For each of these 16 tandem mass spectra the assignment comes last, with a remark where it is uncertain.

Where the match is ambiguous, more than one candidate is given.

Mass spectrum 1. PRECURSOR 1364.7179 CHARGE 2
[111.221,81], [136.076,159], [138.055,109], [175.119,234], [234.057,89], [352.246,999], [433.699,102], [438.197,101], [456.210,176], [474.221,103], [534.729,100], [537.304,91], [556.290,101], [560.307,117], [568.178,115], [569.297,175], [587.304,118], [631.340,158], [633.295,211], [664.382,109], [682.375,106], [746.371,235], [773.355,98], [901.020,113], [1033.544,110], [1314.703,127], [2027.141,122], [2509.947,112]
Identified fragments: y6 (560.307) | y7 +A (631.340) | y8 +D (746.371) | y14 (1314.703) | b5 (474.221) | b6 +I (587.304) | b5-H2O (456.210) | b6-H2O (569.297) | b7-H2O (682.375)
Likeliest peptide: TASVDIIAGNIASAEAAEALIDAGADGLK at M+1
Posterior probability: 0.55
Next best: none of these - 0.45

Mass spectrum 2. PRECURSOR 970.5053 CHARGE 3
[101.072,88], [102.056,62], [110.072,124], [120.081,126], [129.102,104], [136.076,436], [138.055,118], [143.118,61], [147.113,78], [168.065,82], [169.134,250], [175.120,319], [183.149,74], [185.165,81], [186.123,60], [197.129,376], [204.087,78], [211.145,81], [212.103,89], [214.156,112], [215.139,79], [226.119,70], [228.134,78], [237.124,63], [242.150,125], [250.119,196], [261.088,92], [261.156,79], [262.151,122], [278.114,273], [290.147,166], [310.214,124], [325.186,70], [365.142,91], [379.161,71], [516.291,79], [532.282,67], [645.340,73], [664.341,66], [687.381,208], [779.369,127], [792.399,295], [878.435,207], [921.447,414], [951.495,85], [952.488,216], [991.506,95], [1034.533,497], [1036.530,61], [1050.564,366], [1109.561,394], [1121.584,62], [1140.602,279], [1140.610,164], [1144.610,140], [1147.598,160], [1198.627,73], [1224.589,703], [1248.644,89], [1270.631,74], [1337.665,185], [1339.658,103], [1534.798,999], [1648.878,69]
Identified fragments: y1 +R (175.120) | y5 (532.282) | y11 (1198.627) | y22(2+) (1248.644) | b17-NH3(2+) (952.488) | immonium Q (101.072) | immonium Y (136.076)
Likeliest peptide: LSDPQVIYRPPDDLTPLIDDIVSGNR at M+1
Posterior probability: 0.35
Next best: none of these - 0.65

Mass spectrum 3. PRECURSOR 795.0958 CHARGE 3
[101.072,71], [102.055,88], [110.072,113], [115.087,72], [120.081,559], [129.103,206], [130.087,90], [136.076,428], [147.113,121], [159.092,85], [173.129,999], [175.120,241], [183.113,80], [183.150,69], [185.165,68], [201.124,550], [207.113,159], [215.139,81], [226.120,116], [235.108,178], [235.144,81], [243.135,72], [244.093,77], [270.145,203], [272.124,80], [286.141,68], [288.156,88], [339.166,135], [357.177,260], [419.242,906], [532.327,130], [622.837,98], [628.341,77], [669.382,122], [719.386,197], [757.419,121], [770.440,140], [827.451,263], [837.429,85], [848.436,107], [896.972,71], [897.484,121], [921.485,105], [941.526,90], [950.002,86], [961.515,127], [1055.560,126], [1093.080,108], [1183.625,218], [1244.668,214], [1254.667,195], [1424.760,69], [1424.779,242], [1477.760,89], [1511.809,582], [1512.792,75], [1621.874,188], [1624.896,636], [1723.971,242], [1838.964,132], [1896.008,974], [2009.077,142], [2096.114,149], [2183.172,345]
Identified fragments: y1 +R (175.120) | y3 +PF (419.242) | y4 +I (532.327) | y5 +H (669.382) | y7 +SK(cam) (941.526) | y8 +N (1055.560) | y9 +Q (1183.625) | y10 +A (1254.667) | y12 +GL (1424.779) | y13 +S (1511.809) | y14 +I (1624.896) | y15 +V (1723.971) | y16 +D (1838.964) | y17 +G (1896.008) | y18 +L (2009.077) | y19 +S (2096.114) | y20 +S (2183.172) | b2 +SL (201.124) | b3 +S (288.156) | b2-H2O (183.113) | b3-H2O (270.145) | b4-H2O (357.177) | b15-H2O (1424.760) | a2 (173.129) | GDV internal (272.124) | LGD internal (286.141) | immonium Q (101.072) | immonium H (110.072) | immonium F (120.081)
Likeliest peptide: SLSSLGDVISGLAQNSK(cam)HIPFR
Posterior probability: 0.70
Next best: none of these - 0.30

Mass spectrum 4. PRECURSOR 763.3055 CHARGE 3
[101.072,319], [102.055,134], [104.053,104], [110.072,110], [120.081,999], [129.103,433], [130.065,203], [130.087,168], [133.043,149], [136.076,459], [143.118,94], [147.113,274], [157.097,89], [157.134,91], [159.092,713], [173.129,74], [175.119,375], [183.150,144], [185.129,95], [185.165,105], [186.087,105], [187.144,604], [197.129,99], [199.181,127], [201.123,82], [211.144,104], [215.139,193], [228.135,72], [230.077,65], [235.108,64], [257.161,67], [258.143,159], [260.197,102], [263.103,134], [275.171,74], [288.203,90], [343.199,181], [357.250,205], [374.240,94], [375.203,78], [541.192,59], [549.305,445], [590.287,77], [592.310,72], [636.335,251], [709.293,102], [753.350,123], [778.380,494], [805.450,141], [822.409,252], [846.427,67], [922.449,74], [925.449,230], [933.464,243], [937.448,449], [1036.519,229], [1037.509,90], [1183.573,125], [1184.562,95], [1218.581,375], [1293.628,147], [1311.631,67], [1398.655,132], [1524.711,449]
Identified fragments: y1 +K (147.113) | y2 +Q (275.171) | y3 +V (374.240) | y5 +SM (592.310) | y7 +GE (778.380) | y8 +F (925.449) | b2 +FD (263.103) | b4 +YD (541.192) | y1-H2O (129.103) | y1-NH3 (130.087) | y2-H2O (257.161) | y2-NH3 (258.143) | a2 (235.108) | immonium Q (101.072) | immonium E (102.055) | immonium M (104.053) | immonium F (120.081) | immonium C(cam) (133.043) | immonium Y (136.076) | immonium W (159.092)
Likeliest peptide: FDYDMC(cam)C(cam)PSWFGESMVQK at M+1
Posterior probability: 0.90
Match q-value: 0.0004 | From protein: Sarcoplasmic reticulum glycoprotein, putative (Tb04.1H19.730, Q584E9) | Organism: Trypanosoma brucei

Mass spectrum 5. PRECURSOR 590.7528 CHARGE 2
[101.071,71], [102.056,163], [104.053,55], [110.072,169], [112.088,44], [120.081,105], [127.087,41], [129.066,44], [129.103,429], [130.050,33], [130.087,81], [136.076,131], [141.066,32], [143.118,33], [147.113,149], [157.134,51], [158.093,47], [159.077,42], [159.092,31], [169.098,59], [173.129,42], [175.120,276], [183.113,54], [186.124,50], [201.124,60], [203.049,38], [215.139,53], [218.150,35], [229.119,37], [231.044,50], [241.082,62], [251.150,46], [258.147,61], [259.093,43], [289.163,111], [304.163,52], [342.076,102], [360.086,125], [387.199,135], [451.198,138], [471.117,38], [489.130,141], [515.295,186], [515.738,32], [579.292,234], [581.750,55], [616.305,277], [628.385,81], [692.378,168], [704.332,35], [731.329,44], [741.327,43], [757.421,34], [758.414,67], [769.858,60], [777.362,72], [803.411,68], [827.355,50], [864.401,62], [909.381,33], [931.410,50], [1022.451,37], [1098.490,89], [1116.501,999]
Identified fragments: y1 +R (175.120) | y2 +E (304.163) | y3 +M(ox) (451.198) | y4 +K (579.292) | y5 +L (692.378) | b2 +C(pyrocam)S (231.044) | b3 +E (360.086) | b4 +E (489.130) | y1-NH3 (158.093) | y3-CH4SO (387.199) | y4-CH4SO (515.295) | y6-CH4SO (757.421) | y6-H2O (803.411) | b3-H2O (342.076) | b4-H2O (471.117) | a2 (203.049) | precursor-H2O(2+) (581.750) | immonium E (102.056) | immonium M (104.053) | immonium R-NH3 (112.088)
Likeliest peptide: C(pyrocam)SEELKM(ox)ER
Posterior probability: 0.75
Next best: none of these - 0.25

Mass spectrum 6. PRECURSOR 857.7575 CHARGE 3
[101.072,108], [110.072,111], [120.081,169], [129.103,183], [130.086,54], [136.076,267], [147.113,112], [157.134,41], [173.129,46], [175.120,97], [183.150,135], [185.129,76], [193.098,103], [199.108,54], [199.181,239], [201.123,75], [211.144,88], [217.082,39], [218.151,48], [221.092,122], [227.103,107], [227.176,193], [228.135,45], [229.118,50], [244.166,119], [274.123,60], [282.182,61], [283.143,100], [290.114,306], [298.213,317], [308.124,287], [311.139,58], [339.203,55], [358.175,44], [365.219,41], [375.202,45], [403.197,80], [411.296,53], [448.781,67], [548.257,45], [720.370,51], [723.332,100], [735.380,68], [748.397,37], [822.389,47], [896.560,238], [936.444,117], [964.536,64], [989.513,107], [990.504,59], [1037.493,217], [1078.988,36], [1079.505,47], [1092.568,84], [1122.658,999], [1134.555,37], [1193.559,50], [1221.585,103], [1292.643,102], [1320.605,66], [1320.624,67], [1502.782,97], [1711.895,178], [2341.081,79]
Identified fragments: y1 +K (147.113) | y2 +A (218.151) | y3 +F (365.219) | y6 +END (723.332) | y8 +NV (936.444) | y9 +T (1037.493) | b12 (1320.624) | y1-H2O (129.103) | y1-NH3 (130.086) | y2-NH3 (201.123) | immonium Q (101.072) | immonium F (120.081) | immonium Y (136.076)
Likeliest peptide: SSQGNVDDRYVVVITNVENDFAK at M+2
Posterior probability: 0.90
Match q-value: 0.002 | From protein: Uncharacterized protein (Tb11.02.1320, Q386D1) | Organism: Trypanosoma brucei

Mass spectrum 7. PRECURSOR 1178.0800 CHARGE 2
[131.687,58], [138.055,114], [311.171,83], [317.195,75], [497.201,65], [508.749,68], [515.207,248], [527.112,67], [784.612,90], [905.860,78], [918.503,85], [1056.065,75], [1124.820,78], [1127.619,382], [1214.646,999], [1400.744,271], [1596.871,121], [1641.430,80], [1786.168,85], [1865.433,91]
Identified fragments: y3 +AAR (317.195) | y10 (1127.619) | y11 +S (1214.646) | y13 +SV (1400.744) | y15 +PV (1596.871) | y20(2+) (1056.065) | NPV internal (311.171) | PSSEN internal (515.207)
Likeliest peptide: DEPSSENPVSVSPLLC(cam)E(me)LAAAR
Posterior probability: 0.35
Next best: none of these - 0.65

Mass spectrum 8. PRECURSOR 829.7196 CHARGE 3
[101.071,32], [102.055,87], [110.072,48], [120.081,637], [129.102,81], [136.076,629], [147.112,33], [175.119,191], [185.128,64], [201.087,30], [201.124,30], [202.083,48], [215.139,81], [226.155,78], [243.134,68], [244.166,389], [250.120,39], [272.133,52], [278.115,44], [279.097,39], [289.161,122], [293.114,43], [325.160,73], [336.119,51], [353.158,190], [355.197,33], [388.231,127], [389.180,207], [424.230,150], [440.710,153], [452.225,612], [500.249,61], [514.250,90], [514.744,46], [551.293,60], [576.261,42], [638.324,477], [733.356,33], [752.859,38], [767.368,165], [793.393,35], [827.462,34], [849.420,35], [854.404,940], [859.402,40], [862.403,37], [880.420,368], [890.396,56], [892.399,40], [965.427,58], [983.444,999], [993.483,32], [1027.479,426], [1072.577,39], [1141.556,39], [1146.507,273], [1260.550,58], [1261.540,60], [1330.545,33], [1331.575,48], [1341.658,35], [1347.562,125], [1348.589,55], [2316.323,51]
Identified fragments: y1 +R (175.119) | y2 +N (289.161) | y3 +V (388.231) | y4 +Y (551.293) | y5 +S (638.324) | y6 +E (767.368) | y7 +S (854.404) | y8 +E (983.444) | y9 +Y (1146.507) | y10 +N (1260.550) | y11 +S (1347.562) | b4 (353.158) | b5 +V (452.225) | b9 (880.420) | b9(2+) (440.710) | b10 +F (1027.479) | b10(2+) (514.250) | b13 +LSN (1341.658) | b14(2+) +Y (752.859) | y2-NH3 (272.133) | y8-H2O (965.427) | y11-NH3 (1330.545) | b8-H2O (733.356) | b9-H2O (862.403) | a4 (325.160) | a5 (424.230) | LS internal (201.124) | SN internal (202.083) | NY-CO internal (250.120) | NY internal (278.115) | YE internal (293.114) | immonium E (102.055) | immonium H (110.072) | immonium F (120.081) | immonium Y (136.076)
Likeliest peptide: SAGHVPTTEFLSNYESESYVNR
Posterior probability: 0.99
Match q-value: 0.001 | From protein: Acetyl-CoA carboxylase, putative (Tb08.10K10.720, Q57YR7) | Organism: Trypanosoma brucei | Cleavage: one end was not made by the enzyme

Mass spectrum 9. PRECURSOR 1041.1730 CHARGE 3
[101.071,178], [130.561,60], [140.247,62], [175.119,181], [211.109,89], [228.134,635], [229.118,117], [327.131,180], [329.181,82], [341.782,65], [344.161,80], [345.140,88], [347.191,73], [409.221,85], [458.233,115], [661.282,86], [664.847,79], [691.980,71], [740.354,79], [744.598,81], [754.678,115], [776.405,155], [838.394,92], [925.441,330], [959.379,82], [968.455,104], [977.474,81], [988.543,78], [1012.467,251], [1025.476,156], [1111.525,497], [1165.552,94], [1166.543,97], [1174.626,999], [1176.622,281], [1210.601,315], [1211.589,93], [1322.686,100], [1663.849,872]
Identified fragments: y1 +R (175.119) | y3 +SF (409.221) | y7 (838.394) | y8 +S (925.441) | y9 +S (1012.467) | y10 +V (1111.525) | y11 +V (1210.601) | b2 +EV (229.118) | b9 (968.455) | b10 +G (1025.476) | b2-H2O (211.109) | AVG internal (228.134) | immonium Q (101.071)
Likeliest peptide: EVLDPEDAVGVGGSSPSGASVVVSSQATESFR at M+1
Posterior probability: 0.90
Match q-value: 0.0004 | From protein: FG-GAP repeat protein, putative (Tb11.01.7770, Q381H5) | Organism: Trypanosoma brucei

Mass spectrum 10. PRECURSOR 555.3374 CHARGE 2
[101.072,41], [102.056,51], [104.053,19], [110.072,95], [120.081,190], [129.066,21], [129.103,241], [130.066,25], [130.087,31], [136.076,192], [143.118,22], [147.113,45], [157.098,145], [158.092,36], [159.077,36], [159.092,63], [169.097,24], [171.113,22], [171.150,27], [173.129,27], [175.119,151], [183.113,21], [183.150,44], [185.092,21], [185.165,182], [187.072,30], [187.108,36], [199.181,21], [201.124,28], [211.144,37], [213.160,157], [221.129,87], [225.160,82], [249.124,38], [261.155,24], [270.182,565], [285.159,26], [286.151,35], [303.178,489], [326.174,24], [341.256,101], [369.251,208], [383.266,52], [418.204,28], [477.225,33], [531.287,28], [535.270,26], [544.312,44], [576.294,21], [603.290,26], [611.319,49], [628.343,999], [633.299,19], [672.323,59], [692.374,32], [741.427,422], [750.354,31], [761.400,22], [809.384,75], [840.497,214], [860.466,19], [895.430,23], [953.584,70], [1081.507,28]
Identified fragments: y1 +R (175.119) | y2 +Q (303.178) | y3 +D (418.204) | y4 +L (531.287) | y5 +P (628.343) | y6 +I (741.427) | y7 +V (840.497) | y8 +L (953.584) | b2 +GV (157.098) | b3 +L (270.182) | b4 +V (369.251) | y1-NH3 (158.092) | y2-NH3 (286.151) | y5-NH3 (611.319) | a2 (129.103) | a4 (341.256) | IP-CO internal (183.150) | VL-CO internal (185.165) | IP internal (211.144) | VL internal (213.160) | PLD internal (326.174) | immonium Q (101.072)
Likeliest peptide: GVLVIPLDQR
Posterior probability: 0.99
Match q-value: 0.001 | From protein: Sodium stibogluconate resistance protein (Tb07.27E10.660, Q57ZF5) | Organism: Trypanosoma brucei | Cleavage: one end was not made by the enzyme

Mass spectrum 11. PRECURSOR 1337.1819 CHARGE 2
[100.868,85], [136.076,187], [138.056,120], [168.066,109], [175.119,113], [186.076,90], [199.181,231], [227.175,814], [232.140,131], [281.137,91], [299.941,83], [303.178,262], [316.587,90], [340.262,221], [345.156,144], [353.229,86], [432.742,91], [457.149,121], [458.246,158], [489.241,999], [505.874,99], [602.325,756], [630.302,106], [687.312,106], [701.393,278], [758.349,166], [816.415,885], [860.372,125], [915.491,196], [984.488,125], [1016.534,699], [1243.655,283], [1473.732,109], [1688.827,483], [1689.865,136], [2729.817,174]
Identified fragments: y1 +R (175.119) | y2 +G (232.140) | y3 +A (303.178) | y5 +GE (489.241) | y6 +L (602.325) | y7 +V (701.393) | y8 +D (816.415) | y9 +V (915.491) | y10 +T (1016.534) | y12 +NL (1243.655) | y14 +TE (1473.732) | y16 +NT (1688.827) | b2 +LI (227.175) | b3 +L (340.262) | a2 (199.181) | LAC(cam) internal (345.156)
Likeliest peptide: LILAC(cam)GGEAVNTTENLTVDVLGEAGR at M+1
Posterior probability: 0.99
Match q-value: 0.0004 | From protein: T-complex protein 1, zeta subunit, putative (Tb11.02.0750, Q386I7) | Organism: Trypanosoma brucei

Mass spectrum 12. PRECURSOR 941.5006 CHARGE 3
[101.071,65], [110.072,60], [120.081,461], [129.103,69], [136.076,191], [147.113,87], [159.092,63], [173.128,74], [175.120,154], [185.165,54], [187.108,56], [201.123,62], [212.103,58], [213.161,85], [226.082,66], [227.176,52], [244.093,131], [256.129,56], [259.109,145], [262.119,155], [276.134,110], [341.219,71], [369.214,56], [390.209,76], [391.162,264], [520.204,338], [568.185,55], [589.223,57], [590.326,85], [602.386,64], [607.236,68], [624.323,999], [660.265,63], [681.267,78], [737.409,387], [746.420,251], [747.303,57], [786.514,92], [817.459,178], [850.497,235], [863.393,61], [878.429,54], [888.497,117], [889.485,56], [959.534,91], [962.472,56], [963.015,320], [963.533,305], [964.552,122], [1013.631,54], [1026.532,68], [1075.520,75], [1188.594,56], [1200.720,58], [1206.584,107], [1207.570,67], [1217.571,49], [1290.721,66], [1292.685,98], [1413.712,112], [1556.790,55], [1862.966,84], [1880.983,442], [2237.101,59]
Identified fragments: y1 +R (175.120) | y4 +SAG (390.209) | y6 +TV (590.326) | y8 +GV (746.420) | y9 +A (817.459) | y10 +A (888.497) | y11 +A (959.534) | y13 +SC(cam) (1206.584) | b2 +IV (213.161) | b18 (1862.966) | y13-H2O (1188.594) | a2 (185.165) | immonium Q (101.071) | immonium Y (136.076)
Likeliest peptide: IVLQALGNTGYLSDAVSC(cam)AAAGVTVSAGR at M+1
Posterior probability: 0.80
Next best: IVLQALGN(deam)TGYLSDAVSC(cam)AAAGVTVSAGR - 0.05; none of these - 0.15
From protein: Uncharacterized protein (TB927.1.3260, Q4GYP7) | Organism: Trypanosoma brucei

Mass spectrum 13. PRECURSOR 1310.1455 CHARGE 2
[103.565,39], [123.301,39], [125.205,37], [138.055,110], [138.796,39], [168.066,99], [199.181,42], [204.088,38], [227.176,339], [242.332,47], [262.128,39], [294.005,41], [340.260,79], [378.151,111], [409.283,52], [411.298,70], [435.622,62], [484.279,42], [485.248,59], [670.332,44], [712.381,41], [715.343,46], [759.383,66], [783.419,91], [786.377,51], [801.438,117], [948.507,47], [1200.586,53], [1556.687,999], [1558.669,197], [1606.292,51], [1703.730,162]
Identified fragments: y3 +FYR (485.248) | y5 +TE (715.343) | y6 +A (786.377) | y13 (1556.687) | b2 +IL (227.176) | b3 +L (340.260) | b4 +A (411.298) | b8 (801.438) | b8-H2O (783.419) | a2 (199.181)
Likeliest peptide: ILLASTDSLFPTDVENDATEFYR at M+2
Posterior probability: 0.90
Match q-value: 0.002 | From protein: NOT1 (Tb10.70.6450, Q38C90) | Organism: Trypanosoma brucei

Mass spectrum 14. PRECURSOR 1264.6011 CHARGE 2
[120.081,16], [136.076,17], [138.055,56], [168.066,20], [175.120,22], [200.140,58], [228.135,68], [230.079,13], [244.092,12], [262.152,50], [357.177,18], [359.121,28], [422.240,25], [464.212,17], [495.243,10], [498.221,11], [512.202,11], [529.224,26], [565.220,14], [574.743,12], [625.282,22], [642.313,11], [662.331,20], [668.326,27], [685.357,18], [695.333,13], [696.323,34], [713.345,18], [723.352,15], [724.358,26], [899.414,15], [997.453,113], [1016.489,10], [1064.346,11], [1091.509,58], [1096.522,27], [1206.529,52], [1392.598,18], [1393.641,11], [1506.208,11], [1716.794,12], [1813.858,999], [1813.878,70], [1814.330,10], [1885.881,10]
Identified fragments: y1 +R (175.120) | y5 (662.331) | y9 (1091.509) | y10 +D (1206.529) | y11 +W (1392.598) | y14 +PVQ (1716.794) | y15 +P (1813.858) | b2 +DN (230.079) | b3 +E (359.121) | b5 +LG (529.224) | b6 +L (642.313) | b7 +A (713.345) | b5-NH3 (512.202) | b6-NH3 (625.282) | b7-H2O (695.333) | b7-NH3 (696.323) | VQ-CO internal (200.140) | VQ internal (228.135) | NE internal (244.092) | NEL internal (357.177) | PPVQ internal (422.240)
Likeliest peptide: DNELGLAPPVQWDLNSDQEVMR at M+2
Posterior probability: 0.99
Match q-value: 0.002 | From protein: Proteasome regulatory ATPase subunit 1 (Tb07.22O10.570, D6XKG7) | Organism: Trypanosoma brucei

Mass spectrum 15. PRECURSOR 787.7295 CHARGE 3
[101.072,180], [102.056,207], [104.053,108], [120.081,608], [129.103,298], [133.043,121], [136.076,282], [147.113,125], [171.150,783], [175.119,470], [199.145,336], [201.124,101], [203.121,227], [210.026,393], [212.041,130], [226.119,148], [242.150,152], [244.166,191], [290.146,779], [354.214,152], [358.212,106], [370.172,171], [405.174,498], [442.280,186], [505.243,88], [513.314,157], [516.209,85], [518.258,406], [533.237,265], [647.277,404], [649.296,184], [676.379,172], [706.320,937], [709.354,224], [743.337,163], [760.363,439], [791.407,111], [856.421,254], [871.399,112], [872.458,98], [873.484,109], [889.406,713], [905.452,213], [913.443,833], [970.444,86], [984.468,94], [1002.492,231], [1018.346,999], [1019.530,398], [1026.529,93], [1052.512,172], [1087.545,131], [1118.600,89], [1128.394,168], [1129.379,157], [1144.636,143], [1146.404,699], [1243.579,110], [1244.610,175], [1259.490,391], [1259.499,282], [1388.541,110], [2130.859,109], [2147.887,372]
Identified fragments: y1 +K (147.113) | y2 +P (244.166) | y3 +N (358.212) | y6 +SYT (709.354) | y7 +F (856.421) | y8 +G (913.443) | y9 +I (1026.529) | y11 +GC(cam) (1243.579) | b9 (872.458) | b10 +F (1019.530) | b11 +V (1118.600) | b19(2+) (1002.492) | y1-H2O (129.103) | immonium F (120.081) | immonium C(cam) (133.043) | immonium Y (136.076)
Likeliest peptide: KILC(cam)ASAGAFVGC(cam)IGFSYTNPK
Posterior probability: 0.90
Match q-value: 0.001 | From protein: Glycerol-3-phosphate dehydrogenase (Tb11.02.5280, Q384S7) | Organism: Trypanosoma brucei | Cleavage: one end was not made by the enzyme

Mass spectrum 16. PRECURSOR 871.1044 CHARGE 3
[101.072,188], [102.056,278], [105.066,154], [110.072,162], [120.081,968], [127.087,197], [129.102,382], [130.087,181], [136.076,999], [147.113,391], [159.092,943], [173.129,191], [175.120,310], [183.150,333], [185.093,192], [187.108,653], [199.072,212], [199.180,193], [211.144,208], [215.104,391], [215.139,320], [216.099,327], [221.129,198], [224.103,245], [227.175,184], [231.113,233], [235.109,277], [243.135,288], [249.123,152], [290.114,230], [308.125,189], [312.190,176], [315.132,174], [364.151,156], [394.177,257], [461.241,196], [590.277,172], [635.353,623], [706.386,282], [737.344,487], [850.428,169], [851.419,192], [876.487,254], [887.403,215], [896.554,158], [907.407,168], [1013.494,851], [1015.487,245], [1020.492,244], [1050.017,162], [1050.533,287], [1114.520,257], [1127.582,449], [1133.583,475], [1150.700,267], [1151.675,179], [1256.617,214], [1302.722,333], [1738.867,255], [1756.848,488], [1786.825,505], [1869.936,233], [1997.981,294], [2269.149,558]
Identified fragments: y1 +K (147.113) | y7 (887.403) | y9 +NL (1114.520) | y15 (1756.848) | y16 +I (1869.936) | y17 +Q (1997.981) | y18(2+) +T (1050.017) | b2 +DV (215.104) | y1-H2O (129.102) | y1-NH3 (130.087) | y4-H2O(2+) (243.135) | y15-H2O (1738.867) | a2 (187.108) | immonium Q (101.072) | immonium E (102.056) | immonium H (110.072)
Likeliest peptide: DVSPLTQIASLEELNLSHC(cam)ENLK at M+1
Posterior probability: 0.85
Next best: none of these - 0.15
From protein: Leucine-rich repeat protein (LRRP), putative (TB927.1.5030, Q4GY77) | Organism: Trypanosoma brucei

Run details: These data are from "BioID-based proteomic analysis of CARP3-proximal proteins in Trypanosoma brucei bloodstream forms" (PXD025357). The sample was sourced from Trypanosoma brucei. The proteins were cleaved with trypsin. The experiment used Q Exactive as its mass spectrometer. The software merged each recognised isotope cluster into one peak at charge 1.